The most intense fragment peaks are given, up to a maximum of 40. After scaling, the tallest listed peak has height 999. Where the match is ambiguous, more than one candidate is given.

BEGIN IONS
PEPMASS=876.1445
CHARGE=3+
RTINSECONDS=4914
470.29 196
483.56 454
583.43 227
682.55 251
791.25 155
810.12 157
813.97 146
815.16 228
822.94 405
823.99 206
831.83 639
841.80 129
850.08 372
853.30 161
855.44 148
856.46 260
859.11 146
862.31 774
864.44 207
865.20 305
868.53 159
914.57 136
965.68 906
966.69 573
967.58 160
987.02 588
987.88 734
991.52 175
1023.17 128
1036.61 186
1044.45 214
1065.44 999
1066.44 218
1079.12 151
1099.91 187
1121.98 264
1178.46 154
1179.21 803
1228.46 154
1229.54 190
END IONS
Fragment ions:
470.29 → y4
583.43 → y5 +L
682.55 → y6 +V
868.53 → y7 +W
965.68 → y8 +P
841.80 → y14++
987.02 → y17++ +GAY
1036.61 → y18++ +V
1065.44 → y19++ +G
1121.98 → y20++ +L
1228.46 → y22++ +VN
831.83 → b15++
1079.12 → b19++
966.69 → y8 isotope
Best candidate: [+43.0058]-KVNLGVGAYRTDESQPWVLPVVR
Estimated confidence: possible, 50%
Competing matches: K[+43.0058]VNLGVGAYRTDESQPWVLPVVR [unlikely, 35%]
The doubt is over which residue is modified.
Protein: Aspartate aminotransferase, cytoplasmic (Got1, P05201)
Observed mass: 2625.412 Da

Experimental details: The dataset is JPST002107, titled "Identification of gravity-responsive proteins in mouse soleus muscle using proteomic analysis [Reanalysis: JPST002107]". organism=Mus musculus. The proteins underwent trypsin digestion. Fragmentation: CID; instrument: LTQ Orbitrap Elite. Fragments were measured at unit resolution, so match them within 0.5 m/z.